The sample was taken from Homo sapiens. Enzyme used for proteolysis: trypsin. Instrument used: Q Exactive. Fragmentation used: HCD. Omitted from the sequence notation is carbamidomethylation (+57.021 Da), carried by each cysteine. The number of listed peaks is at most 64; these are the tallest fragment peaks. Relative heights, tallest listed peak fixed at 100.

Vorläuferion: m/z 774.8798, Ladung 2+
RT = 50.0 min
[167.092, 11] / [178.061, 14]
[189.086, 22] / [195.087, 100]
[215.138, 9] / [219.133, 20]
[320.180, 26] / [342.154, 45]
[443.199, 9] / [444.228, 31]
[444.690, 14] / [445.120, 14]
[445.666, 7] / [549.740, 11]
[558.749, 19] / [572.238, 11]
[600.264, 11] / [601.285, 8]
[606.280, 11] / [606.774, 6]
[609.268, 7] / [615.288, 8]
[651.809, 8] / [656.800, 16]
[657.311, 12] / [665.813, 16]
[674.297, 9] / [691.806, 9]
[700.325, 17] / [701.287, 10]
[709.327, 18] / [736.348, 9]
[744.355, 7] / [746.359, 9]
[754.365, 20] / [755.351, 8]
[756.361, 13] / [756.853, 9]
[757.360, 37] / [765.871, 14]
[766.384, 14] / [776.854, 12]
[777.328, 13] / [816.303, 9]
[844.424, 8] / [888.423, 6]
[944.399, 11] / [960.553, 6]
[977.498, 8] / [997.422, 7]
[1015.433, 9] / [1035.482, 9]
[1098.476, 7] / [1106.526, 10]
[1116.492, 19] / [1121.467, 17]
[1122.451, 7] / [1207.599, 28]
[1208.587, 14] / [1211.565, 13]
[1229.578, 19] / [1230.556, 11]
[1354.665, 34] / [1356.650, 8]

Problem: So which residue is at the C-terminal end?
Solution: Residue: leucine or isoleucine (L/I).

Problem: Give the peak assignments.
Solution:
a2: 167.092
int(TS): 189.086
b2: 195.087
int(TI): 215.138
y2: 219.133
y3: 320.180
b3: 342.154
b4: 443.199
b10-H2O^2: 549.740
b10^2: 558.749
b5: 572.238
b11-H2O^2: 606.280
b11-NH3^2: 606.774
b11^2: 615.288
b12-H2O^2: 656.800
b12-NH3^2: 657.311
b12^2: 665.813
b13-H2O^2: 700.325
b6: 701.287
b13^2: 709.327
y13^2: 746.359
precursor-H2O^2: 765.871
b7: 816.303
b8: 944.399
y9: 977.498
b9-H2O: 997.422
b9: 1015.433
b10-H2O: 1098.476
b10: 1116.492
y11: 1207.599
b11-H2O: 1211.565
b11: 1229.578
y12: 1354.665

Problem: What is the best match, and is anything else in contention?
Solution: GHFTEEDKATITSL [0.99]

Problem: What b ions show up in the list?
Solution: b2, b3, b4, b5, b6, b7, b8, b9, b10, b11, b12 and b13.

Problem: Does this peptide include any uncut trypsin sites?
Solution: The peptide has 1, after K8.

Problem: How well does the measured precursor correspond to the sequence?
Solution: The calculated m/z is 774.8807, so the error is -1.1 ppm.

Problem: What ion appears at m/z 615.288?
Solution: The identity of the m/z 615.288 peak is b11^2: the first 11 residues (GHFTEEDKATI), charge 2+.